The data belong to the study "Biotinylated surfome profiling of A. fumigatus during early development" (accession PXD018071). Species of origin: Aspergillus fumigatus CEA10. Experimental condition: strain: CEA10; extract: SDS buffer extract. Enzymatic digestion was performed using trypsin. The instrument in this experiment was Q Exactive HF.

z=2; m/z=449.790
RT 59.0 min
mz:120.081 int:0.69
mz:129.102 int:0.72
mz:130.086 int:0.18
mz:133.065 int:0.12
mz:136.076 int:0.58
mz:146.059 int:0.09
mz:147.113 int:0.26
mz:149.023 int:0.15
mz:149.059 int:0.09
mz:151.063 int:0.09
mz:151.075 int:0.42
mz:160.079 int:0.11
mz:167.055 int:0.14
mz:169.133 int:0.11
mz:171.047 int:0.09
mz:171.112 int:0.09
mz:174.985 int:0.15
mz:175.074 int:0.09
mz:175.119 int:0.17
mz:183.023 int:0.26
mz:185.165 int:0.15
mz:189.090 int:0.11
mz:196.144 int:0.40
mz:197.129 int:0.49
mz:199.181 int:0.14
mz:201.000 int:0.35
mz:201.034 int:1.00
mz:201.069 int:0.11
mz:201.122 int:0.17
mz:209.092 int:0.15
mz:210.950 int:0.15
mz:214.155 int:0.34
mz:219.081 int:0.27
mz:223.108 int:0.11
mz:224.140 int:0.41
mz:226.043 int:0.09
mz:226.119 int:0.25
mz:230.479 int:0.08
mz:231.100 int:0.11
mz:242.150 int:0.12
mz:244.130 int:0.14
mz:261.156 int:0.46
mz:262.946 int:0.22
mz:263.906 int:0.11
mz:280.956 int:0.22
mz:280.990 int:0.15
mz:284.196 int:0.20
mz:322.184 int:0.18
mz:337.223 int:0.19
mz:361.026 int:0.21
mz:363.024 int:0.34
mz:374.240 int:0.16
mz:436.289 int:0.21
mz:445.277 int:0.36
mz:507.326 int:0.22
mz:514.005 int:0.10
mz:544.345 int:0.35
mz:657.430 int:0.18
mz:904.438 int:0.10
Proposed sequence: QLIVALNK
Posterior probability: 99%
Neutral mass: 897.565 Da | Residues whose order the peaks leave open: Q1-L2
Peak identities: y1-H2O = 129.102, y1-NH3 = 130.086, y1 = 147.113, a2 = 214.155, b2-H2O = 224.140, b2 = 242.150, y2-NH3 = 244.130, y2 = 261.156, IVA internal = 284.196, b3-H2O = 337.223, y3 = 374.240, b4-H2O = 436.289, y4 = 445.277, b5-H2O = 507.326, y5 = 544.345, y6 = 657.430